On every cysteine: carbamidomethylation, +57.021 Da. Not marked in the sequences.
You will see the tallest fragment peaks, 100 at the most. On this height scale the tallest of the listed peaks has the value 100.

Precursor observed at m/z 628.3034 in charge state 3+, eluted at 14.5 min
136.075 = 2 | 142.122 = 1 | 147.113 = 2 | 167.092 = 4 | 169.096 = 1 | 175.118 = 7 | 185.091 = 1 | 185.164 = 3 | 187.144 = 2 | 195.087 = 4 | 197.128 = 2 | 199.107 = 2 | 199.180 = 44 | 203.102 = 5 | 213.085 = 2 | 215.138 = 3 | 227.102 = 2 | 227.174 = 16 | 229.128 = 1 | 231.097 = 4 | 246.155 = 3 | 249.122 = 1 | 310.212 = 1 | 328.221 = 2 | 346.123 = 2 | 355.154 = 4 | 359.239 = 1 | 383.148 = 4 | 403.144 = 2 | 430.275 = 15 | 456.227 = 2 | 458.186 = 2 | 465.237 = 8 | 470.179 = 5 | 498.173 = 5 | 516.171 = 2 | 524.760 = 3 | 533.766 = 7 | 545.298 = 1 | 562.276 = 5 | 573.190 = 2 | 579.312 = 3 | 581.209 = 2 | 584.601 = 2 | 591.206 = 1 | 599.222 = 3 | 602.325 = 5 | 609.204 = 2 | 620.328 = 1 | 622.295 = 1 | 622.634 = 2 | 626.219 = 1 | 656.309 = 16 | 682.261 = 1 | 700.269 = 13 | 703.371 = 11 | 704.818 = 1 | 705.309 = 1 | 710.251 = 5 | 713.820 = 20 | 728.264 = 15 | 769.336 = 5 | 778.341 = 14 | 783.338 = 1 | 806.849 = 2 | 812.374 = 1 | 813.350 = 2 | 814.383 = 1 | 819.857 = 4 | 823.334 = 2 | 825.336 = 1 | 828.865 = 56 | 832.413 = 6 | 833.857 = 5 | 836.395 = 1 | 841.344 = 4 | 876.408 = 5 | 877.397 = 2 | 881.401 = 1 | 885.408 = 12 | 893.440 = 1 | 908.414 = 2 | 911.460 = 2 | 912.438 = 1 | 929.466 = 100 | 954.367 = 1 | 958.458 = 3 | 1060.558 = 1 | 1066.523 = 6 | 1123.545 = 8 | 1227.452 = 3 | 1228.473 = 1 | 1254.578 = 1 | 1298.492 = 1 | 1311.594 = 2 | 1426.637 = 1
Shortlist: {"ILTEDGMGHPETGDAIAR": "very high"}
Modifications: none | Elemental formula: C78H127N23O29S | Theoretical neutral mass: 1881.8891 Da | Precursor error: -0.4 ppm | Matched intensity: 78% | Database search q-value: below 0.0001 | Source protein: Farnesyl pyrophosphate synthase (FDPS, A0A8C0PL88) | Residues: 94-111 | Observed mass: 1881.888 Da | Residues whose order the peaks leave open: none
Interpreted peaks: {"175.118": "y(1) +R", "246.155": "y(2) +A", "359.239": "y(3) +I", "430.275": "y(4) +A", "545.298": "y(5) +D", "602.325": "y(6) +G", "703.371": "y(7) +T", "832.413": "y(8) +E", "929.466": "y(9) +P", "465.237": "y(9) 2+", "1066.523": "y(10) +H", "533.766": "y(10) 2+", "1123.545": "y(11) +G", "562.276": "y(11) 2+", "1254.578": "y(12) +M", "656.309": "y(13) 2+ +G", "1426.637": "y(14) +D", "713.820": "y(14) 2+", "778.341": "y(15) 2+ +E", "828.865": "y(16) 2+ +T", "885.408": "y(17) 2+ +L", "227.174": "b(2) +IL", "328.221": "b(3) +T", "229.128": "y(2)-NH3", "911.460": "y(9)-H2O", "912.438": "y(9)-NH3", "456.227": "y(9)-H2O 2+", "524.760": "y(10)-H2O 2+", "704.818": "y(14)-H2O 2+", "705.309": "y(14)-NH3 2+", "769.336": "y(15)-H2O 2+", "819.857": "y(16)-H2O 2+", "876.408": "y(17)-H2O 2+", "310.212": "b(3)-H2O", "199.180": "a(2)", "622.295": "parent-H2O 3+", "167.092": "int. GH-CO", "187.144": "int. LT-CO", "195.087": "int. GH", "197.128": "int. LT-H2O", "199.107": "int. PE-CO", "203.102": "int. TE-CO", "213.085": "int. TE-H2O", "215.138": "int. LT", "227.102": "int. PE", "231.097": "int. TE", "346.123": "int. TED", "383.148": "int. GMGH", "403.144": "int. TEDG", "622.634": "parent-H2O 3+ iso1"}

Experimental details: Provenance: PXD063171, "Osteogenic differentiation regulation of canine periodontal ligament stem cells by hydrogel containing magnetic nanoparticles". The sample was sourced from Canis lupus lupus. Sample conditions: material: periodontal ligament stem cells. Protease used: trypsin. The spectra were recorded on Q Exactive.